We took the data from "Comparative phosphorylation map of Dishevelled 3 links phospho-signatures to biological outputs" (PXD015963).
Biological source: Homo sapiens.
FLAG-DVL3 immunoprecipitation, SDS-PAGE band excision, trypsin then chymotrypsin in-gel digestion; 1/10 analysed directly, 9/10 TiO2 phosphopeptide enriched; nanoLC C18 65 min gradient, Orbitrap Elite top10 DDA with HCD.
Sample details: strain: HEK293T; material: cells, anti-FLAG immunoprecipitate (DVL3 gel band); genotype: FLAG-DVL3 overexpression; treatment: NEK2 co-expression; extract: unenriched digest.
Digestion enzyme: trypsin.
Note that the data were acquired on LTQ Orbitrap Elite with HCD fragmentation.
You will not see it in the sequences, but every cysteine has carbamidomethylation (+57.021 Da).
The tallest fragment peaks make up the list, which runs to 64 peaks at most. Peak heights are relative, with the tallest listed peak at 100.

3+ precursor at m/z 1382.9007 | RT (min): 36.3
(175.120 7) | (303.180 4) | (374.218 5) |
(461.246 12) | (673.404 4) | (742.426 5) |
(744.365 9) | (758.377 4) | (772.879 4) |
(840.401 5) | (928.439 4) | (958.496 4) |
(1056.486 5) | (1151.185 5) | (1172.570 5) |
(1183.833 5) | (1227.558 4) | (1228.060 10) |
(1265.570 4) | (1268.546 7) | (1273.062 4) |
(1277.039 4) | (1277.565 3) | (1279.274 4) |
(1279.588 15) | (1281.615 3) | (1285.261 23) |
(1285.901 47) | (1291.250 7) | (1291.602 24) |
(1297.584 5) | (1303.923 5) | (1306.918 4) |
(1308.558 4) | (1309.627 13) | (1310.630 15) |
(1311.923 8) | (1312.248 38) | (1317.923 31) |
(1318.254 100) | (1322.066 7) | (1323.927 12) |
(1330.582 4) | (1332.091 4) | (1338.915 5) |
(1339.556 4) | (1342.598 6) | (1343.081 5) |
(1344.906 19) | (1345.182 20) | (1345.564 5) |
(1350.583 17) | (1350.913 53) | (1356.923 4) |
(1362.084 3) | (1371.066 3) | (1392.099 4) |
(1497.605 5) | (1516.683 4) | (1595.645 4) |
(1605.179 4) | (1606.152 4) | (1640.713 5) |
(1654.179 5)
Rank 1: TGGIGDSRPPSFHPHAGGGS(ph)QENLDNDT(ph)ETDS(ph)LVSAQR (about even); or TGGIGDSRPPSFHPHAGGGS(ph)QENLDNDTET(ph)DS(ph)LVSAQR (less likely)
Measured neutral mass: 4145.680 Da
Assigned peaks, taking the likeliest candidate:
(175.120 7) (y1) | (303.180 4) (y2) | (374.218 5) (y3) |
(461.246 12) (y4) | (673.404 4) (y6) | (742.426 5) (y7-H3PO4) |
(744.365 9) (b8) | (758.377 4) (?) | (772.879 4) (?) |
(840.401 5) (y7) | (928.439 4) (?) | (958.496 4) (y9-H3PO4) |
(1056.486 5) (y9) | (1151.185 5) (?) | (1172.570 5) (b12) |
(1183.833 5) (?) | (1227.558 4) (b25-H3PO4²⁺) | (1228.060 10) (b25-H3PO4²⁺+i) |
(1265.570 4) (?) | (1268.546 7) (y11-H3PO4) | (1273.062 4) (?) |
(1277.039 4) (?) | (1277.565 3) (?) | (1279.274 4) (?) |
(1279.588 15) (?) | (1281.615 3) (?) | (1285.261 23) (?) |
(1285.901 47) (?) | (1291.250 7) (?) | (1291.602 24) (b13-H2O) |
(1297.584 5) (?) | (1303.923 5) (?) | (1306.918 4) (?) |
(1308.558 4) (?) | (1309.627 13) (b13) | (1310.630 15) (b13+i) |
(1311.923 8) (?) | (1312.248 38) (?) | (1317.923 31) (?) |
(1318.254 100) (?) | (1322.066 7) (?) | (1323.927 12) (?) |
(1330.582 4) (?) | (1332.091 4) (?) | (1338.915 5) (?) |
(1339.556 4) (?) | (1342.598 6) (?) | (1343.081 5) (?) |
(1344.906 19) (?) | (1345.182 20) (?) | (1345.564 5) (?) |
(1350.583 17) (?) | (1350.913 53) (?) | (1356.923 4) (?) |
(1362.084 3) (?) | (1371.066 3) (?) | (1392.099 4) (?) |
(1497.605 5) (y13-H3PO4) | (1516.683 4) (?) | (1595.645 4) (?) |
(1605.179 4) (b31-H3PO4²⁺) | (1606.152 4) (?) | (1640.713 5) (?) |
(1654.179 5) (b31²⁺)